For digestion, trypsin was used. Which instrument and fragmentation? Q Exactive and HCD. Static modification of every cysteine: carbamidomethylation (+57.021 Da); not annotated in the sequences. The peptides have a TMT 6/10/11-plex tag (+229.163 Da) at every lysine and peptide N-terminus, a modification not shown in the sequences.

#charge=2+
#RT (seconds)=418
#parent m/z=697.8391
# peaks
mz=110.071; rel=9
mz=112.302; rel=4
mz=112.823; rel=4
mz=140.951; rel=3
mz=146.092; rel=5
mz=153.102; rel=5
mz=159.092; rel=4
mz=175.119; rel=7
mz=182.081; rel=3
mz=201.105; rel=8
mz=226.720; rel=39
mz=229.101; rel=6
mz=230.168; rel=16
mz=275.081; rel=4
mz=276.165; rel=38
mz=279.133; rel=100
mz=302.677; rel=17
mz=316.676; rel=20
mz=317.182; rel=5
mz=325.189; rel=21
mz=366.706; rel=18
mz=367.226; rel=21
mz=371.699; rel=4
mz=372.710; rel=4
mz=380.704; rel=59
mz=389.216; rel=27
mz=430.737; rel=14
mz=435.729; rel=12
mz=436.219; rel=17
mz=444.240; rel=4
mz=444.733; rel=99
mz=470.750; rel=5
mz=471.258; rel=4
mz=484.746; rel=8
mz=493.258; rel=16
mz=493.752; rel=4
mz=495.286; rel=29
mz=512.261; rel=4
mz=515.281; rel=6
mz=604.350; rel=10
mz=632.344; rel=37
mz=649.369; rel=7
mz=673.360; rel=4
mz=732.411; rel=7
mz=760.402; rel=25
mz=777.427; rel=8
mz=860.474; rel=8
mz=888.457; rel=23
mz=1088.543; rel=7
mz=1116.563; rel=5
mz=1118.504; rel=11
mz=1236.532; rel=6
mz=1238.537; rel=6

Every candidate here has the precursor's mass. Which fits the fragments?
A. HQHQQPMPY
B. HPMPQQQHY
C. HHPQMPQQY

The peptide is HQHQQPMPY (A). The matched b and y ions number 10 for A, 2 for B and 4 for C.

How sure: 0.99
Peak assignments:
279.133: y2
444.733: b5²⁺
380.704: b4²⁺
632.344: b3
495.286: b2
760.402: b4
888.457: b5
367.226: b1
436.219: b5-NH3²⁺
230.168: cleaved tag
493.258: b6²⁺
435.729: b5-H2O²⁺
604.350: a3
110.071: H immonium
201.105: internal PM-CO
484.746: b6-NH3²⁺
860.474: a5
732.411: a4
229.101: internal PM
371.699: b4-H2O²⁺
493.752: b6²⁺ iso1
182.081: y1